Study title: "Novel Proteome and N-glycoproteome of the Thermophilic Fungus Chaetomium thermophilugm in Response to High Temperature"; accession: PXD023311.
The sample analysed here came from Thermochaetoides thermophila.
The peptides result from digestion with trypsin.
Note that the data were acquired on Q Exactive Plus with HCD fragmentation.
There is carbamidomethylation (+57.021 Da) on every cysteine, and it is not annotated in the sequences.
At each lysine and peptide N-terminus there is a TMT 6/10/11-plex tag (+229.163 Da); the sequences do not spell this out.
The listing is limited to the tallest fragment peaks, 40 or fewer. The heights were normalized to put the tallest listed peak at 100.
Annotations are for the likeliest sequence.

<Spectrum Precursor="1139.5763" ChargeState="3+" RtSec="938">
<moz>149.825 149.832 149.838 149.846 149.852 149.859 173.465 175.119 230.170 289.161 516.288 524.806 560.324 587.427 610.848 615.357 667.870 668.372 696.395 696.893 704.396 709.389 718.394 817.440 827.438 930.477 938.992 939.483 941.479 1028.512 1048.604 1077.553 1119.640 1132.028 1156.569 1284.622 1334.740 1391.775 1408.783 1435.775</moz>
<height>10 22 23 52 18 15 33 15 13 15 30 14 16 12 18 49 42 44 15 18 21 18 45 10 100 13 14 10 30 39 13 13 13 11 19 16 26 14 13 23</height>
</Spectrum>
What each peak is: 175.119 -> y1 | 230.170 -> tag ion | 289.161 -> y2 | 516.288 -> y4 | 524.806 -> b6^2 | 560.324 -> b7^2 | 587.427 -> b1 | 610.848 -> b8^2 | 615.357 -> y5 | 667.870 -> b9^2 | 668.372 -> b9^2 13C | 709.389 -> b10-H2O^2 | 718.394 -> b10^2 | 817.440 -> b12^2 | 827.438 -> y7 | 930.477 -> b14-NH3^2 | 938.992 -> b14^2 | 941.479 -> y8 | 1028.512 -> y9 | 1048.604 -> b6 | 1119.640 -> b7 | 1156.569 -> y10 | 1284.622 -> y11 | 1334.740 -> b9 | 1435.775 -> b10
First choice: KEASSSATNTPTNEQQQQSNPDVNLNR
Confidence: 0.99
Other contenders: none in contention
Calculated mass: 3415.6970 Da
Precursor mass error: +3.0 ppm
Matched intensity: 69%
Backbone bonds with an ion: 17 of 26
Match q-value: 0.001
Protein match: COP9 signalosome complex subunit 6 (CTHT_0037820, G0S874)
Species: Chaetomium thermophilum
Order taken from the database: E2-S6, P11-T12, N13-E14, P21-D22, N24-L25